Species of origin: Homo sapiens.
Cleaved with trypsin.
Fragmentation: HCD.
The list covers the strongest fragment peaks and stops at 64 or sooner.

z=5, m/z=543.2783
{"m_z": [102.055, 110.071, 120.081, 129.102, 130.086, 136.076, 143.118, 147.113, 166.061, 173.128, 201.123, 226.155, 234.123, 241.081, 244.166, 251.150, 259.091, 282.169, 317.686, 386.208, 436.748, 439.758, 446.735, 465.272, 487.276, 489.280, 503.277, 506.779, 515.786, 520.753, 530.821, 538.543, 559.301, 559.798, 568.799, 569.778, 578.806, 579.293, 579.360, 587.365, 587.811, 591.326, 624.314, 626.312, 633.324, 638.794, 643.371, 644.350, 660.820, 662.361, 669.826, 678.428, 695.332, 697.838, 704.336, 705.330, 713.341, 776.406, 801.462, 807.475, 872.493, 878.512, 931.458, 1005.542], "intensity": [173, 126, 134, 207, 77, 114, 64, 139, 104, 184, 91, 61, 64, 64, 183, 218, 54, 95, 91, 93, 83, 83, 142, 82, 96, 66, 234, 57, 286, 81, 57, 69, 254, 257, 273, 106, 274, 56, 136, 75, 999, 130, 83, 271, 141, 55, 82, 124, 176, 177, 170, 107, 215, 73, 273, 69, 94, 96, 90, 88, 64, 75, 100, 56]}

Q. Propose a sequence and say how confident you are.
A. IHDLREQLMN[+0.9840]SSLGSGTASLRSNPK, near certain, 98%

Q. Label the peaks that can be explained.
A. 587.81 [y12^2+], 515.79 [y10^2+], 578.81 [y12-H2O^2+], 704.34 [b12-H2O^2+], 568.80 [b9^2+], 626.31 [b10^2+], 559.80 [y11^2+ isotope], 559.30 [y11^2+], 503.28 [b8^2+], 251.15 [b2], 129.10 [y1-H2O], 173.13 [SL-CO internal], 244.17 [y2], 660.82 [b11-H2O^2+], 102.06 [E immonium], 669.83 [b11^2+], 446.74 [b7^2+], 147.11 [y1], 110.07 [H immonium], 644.35 [y13^2+], 487.28 [y9^2+], 713.34 [b12^2+], 201.12 [SL internal], 801.46 [y7], 436.75 [y8^2+], 130.09 [y1-NH3], 872.49 [y8], 226.16 [y2-H2O], 506.78 [y10-H2O^2+], 1005.54 [b8], 579.29 [y12-NH3^2+]